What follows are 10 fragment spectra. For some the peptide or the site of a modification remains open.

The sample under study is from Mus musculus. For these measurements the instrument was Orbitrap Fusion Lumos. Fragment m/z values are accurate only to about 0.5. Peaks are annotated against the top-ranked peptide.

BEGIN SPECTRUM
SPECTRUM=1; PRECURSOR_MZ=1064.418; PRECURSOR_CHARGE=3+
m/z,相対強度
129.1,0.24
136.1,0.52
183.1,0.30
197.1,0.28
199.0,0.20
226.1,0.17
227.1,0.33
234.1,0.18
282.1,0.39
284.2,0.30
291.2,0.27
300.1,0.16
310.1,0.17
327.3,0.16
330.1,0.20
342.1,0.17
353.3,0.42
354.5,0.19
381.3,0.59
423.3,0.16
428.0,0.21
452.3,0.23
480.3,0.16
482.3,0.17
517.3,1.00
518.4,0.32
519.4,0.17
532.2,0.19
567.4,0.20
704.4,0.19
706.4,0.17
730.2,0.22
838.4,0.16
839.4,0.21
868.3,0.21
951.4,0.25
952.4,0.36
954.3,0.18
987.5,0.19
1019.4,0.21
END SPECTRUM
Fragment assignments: no ion series assigned
First choice: unassigned

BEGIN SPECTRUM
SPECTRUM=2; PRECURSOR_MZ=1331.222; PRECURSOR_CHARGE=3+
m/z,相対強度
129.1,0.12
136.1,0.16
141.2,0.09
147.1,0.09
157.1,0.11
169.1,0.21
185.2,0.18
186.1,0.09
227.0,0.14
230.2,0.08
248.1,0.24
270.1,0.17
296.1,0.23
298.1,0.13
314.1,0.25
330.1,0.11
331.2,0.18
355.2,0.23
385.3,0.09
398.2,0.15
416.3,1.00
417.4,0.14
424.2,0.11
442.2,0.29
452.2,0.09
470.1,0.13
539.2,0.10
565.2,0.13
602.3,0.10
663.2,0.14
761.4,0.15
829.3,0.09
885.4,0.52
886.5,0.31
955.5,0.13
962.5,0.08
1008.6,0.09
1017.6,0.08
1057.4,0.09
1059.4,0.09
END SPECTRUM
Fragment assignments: no ion series assigned
First choice: not identified

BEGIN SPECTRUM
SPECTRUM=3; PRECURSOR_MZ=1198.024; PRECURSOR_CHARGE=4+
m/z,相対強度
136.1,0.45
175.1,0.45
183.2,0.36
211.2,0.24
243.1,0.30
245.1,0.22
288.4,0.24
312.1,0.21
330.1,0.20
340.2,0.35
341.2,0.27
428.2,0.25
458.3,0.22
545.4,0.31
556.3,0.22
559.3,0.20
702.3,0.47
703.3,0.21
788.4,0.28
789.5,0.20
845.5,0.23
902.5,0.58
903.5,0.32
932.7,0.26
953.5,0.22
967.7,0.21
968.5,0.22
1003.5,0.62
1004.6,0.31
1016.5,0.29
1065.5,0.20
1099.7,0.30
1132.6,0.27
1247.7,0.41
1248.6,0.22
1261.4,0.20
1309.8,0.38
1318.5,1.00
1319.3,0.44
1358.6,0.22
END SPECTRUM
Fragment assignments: no ion series assigned
First choice: unassigned

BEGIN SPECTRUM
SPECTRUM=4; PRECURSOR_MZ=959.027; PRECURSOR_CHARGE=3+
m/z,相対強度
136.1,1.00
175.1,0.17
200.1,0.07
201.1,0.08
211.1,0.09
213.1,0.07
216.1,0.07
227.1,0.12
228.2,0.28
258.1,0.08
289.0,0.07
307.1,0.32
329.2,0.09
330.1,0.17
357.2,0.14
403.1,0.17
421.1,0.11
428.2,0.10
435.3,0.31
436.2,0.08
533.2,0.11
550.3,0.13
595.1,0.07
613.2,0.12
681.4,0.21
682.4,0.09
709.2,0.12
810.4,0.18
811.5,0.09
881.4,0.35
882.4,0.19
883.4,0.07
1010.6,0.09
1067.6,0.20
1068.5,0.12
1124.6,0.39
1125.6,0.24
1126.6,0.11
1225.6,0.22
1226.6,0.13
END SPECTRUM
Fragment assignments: no ion series assigned
First choice: no confident match

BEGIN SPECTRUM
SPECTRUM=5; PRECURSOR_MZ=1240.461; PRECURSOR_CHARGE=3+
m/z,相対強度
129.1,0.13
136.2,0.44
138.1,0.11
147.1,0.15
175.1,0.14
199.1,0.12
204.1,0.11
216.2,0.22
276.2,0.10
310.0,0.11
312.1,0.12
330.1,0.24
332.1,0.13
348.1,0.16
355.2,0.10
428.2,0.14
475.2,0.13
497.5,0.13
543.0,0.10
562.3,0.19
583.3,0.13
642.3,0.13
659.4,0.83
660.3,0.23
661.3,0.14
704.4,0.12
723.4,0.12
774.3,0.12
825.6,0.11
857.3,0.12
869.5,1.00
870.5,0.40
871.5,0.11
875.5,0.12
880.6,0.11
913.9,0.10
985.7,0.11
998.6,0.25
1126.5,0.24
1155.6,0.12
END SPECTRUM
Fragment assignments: no ion series assigned
First choice: not identified

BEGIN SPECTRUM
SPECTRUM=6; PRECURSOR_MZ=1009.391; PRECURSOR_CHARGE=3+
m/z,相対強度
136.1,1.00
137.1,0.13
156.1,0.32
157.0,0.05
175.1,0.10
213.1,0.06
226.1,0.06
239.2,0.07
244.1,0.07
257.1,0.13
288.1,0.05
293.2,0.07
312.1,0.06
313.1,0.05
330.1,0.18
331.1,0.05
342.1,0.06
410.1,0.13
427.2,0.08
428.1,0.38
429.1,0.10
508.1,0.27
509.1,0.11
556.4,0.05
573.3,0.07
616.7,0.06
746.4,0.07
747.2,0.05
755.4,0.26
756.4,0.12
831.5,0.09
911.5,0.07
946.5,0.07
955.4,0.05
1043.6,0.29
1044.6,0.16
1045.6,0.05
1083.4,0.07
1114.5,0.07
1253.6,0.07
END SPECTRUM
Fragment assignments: no ion series assigned
First choice: no confident match

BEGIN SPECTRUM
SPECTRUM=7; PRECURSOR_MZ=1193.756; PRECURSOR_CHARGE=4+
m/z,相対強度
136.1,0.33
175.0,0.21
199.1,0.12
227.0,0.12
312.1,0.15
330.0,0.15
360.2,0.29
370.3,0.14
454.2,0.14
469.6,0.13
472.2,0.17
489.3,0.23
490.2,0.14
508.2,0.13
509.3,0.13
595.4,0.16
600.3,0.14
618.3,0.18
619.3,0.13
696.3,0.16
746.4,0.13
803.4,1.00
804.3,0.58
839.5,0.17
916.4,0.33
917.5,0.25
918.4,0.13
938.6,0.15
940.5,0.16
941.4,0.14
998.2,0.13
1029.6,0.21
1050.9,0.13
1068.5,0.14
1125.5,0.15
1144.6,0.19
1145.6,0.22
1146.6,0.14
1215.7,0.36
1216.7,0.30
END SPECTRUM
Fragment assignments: no ion series assigned
First choice: not identified

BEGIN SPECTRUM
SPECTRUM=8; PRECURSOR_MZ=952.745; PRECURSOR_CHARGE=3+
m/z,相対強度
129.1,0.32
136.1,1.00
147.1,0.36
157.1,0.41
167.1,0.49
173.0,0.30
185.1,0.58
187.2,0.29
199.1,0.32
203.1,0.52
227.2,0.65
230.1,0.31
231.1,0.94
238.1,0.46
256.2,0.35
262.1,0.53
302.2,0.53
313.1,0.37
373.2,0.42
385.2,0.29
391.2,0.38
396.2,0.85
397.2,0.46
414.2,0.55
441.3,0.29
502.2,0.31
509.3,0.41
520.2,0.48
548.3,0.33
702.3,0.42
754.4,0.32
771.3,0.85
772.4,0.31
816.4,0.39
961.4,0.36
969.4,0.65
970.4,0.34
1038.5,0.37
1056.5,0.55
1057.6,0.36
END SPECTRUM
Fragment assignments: no ion series assigned
First choice: no reliable match

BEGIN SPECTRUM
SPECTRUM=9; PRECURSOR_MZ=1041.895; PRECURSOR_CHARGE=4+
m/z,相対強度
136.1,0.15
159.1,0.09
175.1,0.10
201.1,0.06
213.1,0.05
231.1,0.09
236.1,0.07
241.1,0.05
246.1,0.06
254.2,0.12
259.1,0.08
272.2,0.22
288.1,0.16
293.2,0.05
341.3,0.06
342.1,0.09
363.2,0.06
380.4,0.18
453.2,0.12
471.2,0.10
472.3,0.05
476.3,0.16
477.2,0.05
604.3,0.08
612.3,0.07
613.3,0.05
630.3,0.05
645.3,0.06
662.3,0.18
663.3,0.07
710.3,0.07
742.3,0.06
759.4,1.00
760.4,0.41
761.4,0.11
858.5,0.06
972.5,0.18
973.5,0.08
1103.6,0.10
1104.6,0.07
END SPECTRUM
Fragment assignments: no ion series assigned
First choice: not identified

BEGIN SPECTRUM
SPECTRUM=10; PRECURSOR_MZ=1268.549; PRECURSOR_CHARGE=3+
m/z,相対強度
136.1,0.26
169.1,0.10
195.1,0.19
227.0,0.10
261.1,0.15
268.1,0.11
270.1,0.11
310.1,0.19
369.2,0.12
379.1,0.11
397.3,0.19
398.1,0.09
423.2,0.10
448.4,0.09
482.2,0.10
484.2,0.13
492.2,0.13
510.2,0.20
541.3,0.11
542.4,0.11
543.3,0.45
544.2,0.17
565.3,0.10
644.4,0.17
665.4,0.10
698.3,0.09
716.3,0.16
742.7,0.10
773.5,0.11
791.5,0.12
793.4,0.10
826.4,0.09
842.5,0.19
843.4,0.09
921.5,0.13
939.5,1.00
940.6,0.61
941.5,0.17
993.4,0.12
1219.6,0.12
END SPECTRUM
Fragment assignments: no ion series assigned
First choice: unknown